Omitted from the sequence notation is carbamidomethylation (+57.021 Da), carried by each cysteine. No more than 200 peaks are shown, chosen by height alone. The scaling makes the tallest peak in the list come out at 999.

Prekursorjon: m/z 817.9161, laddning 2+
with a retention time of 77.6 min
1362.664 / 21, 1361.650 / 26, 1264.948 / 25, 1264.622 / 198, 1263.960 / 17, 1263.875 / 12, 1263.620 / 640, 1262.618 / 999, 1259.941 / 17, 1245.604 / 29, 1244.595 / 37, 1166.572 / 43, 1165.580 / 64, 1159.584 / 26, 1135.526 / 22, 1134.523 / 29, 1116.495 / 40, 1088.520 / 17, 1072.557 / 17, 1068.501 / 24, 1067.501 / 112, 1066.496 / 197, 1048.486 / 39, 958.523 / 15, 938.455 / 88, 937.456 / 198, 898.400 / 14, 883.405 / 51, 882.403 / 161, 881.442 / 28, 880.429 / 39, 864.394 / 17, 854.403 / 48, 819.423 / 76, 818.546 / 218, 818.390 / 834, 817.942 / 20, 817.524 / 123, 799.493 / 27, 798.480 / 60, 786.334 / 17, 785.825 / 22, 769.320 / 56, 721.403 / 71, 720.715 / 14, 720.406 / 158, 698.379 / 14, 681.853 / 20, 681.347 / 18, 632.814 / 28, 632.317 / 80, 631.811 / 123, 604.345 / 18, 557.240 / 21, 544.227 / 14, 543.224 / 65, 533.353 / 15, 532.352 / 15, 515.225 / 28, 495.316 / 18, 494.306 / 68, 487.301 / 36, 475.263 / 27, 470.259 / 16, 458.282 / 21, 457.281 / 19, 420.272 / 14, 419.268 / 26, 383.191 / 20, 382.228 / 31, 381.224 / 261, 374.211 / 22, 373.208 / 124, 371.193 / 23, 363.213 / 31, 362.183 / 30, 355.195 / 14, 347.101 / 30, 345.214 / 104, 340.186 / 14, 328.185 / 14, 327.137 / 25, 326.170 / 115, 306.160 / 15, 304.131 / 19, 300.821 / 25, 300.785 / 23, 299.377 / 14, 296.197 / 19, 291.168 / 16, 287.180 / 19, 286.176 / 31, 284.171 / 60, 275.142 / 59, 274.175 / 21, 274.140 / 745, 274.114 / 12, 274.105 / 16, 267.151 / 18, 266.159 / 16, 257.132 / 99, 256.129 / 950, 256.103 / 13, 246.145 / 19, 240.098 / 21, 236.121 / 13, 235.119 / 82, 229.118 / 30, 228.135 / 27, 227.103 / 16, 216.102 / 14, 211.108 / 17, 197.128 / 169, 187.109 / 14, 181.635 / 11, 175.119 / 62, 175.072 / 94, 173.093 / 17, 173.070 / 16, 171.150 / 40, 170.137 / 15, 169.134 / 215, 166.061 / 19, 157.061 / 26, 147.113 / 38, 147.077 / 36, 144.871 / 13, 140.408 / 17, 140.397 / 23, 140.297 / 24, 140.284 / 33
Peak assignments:
147.11: y1 +K
284.17: y2 +H
381.22: y3 +P
494.31: y4 +L
720.41: y6 +PE
880.43: y7 +C
937.46: y8 +G
1066.50: y9 +E
1165.58: y10 +V
1262.62: y11 +P
631.81: y11^2+
681.35: y12^2+ +V
175.07: b2 +SS
274.14: b3 +V
373.21: b4 +V
470.26: b5 +P
698.38: b7 +VE
266.16: y2-18
363.21: y3-18
1048.49: y9-18
1244.60: y11-18
157.06: b2-18
256.13: b3-18
355.20: b4-18
147.08: a2
246.15: a3
345.21: a4
169.13: int. VP-28
187.11: int. SV
197.13: int. VP
211.11: int. VE-18
227.10: int. PE
229.12: int. VE
235.12: int. PH
286.18: int. SVV
296.20: int. VVP
326.17: int. PVE
340.19: int. PEL
347.10: int. EGC
383.19: int. PVEG
543.22: int. PVEGC
170.14: int. VP-28 isotope
236.12: int. PH isotope
257.13: b3-18 isotope
275.14: b3 isotope
374.21: b4 isotope
382.23: y3 isotope
544.23: int. PVEGC isotope
632.32: y11^2+ isotope
632.81: y11^2+ 2nd isotope
681.85: y12^2+ isotope
721.40: y6 isotope
938.46: y8 isotope
1067.50: y9 isotope
1068.50: y9 2nd isotope
1245.60: y11-18 isotope
1263.62: y11 isotope
1264.62: y11 2nd isotope
Ranked matches:
#1 SSVVPVEGCPELPHK - very strong, 99%
PTMs: only the fixed ones | Chemical formula: C71H115N19O23S | Error: +2.6 ppm | Backbone bonds with an ion: 12 of 14 | Protein match: Alpha-aminoadipic semialdehyde synthase, mitochondrial (Aass, A2VCW9) | Neutral mass: 1633.818 Da

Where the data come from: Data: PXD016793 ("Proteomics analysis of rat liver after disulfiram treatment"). Sample organism: Rattus norvegicus. Recorded for this sample: strain: Sprague-Dawley; material: liver; treatment: disulfiram; dose: 100 mg/kg body weight; medium: standard diet; time: 12 weeks. Protease for the digest: trypsin. Data were collected with HCD fragmentation on Q Exactive.